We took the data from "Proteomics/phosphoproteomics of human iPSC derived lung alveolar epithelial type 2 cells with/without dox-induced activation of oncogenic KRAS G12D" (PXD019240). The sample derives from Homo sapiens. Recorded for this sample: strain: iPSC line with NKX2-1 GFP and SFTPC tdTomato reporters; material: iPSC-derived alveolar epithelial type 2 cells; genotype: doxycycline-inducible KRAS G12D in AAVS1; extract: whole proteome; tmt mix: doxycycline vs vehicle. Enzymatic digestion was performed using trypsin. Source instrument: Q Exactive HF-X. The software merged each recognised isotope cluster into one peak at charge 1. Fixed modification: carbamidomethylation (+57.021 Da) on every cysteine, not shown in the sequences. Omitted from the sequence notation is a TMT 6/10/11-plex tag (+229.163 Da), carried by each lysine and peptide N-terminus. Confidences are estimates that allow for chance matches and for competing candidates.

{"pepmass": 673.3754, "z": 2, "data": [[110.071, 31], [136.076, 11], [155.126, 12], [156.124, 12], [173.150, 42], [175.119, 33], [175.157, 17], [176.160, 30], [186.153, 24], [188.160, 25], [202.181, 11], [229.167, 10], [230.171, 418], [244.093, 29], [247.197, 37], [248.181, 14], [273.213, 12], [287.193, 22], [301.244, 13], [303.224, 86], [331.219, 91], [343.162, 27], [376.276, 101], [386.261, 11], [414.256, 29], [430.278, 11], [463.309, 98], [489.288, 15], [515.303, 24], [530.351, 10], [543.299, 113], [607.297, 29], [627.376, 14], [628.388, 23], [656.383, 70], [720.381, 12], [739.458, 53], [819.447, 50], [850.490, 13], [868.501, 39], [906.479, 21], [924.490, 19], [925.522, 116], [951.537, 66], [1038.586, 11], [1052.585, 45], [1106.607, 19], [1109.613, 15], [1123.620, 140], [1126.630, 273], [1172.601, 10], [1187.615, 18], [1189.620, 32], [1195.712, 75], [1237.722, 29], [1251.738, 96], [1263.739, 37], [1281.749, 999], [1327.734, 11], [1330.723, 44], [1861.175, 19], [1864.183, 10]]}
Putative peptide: TM(ox)EIYSK [very likely, 90%]
PTMs: oxidation on M2 | Elemental formula: C54[13C]8H102N10[15N]2O18S | Calculated monoisotopic mass: 1344.7365 Da | Precursor error: -0.2 ppm | Share of listed intensity explained: 34% | Cleavages seen: 6 of 6 | Source protein: Replication factor C subunit 2 (RFC2, P35250) | Measured neutral mass: 1344.736 Da
Fragment ions:
  230.171 tag ion
  543.299 b3-CH4SO
  376.276 y1
  463.309 y2
  331.219 b1
  303.224 a1
  656.383 b4-CH4SO
  951.537 y6-CH4SO
  739.458 y4
  819.447 b5-CH4SO
  868.501 y5
  607.297 b3
  414.256 b2-CH4SO
  906.479 b6-CH4SO
  850.490 y5-H2O
  720.381 b4
  136.076 Imm-Y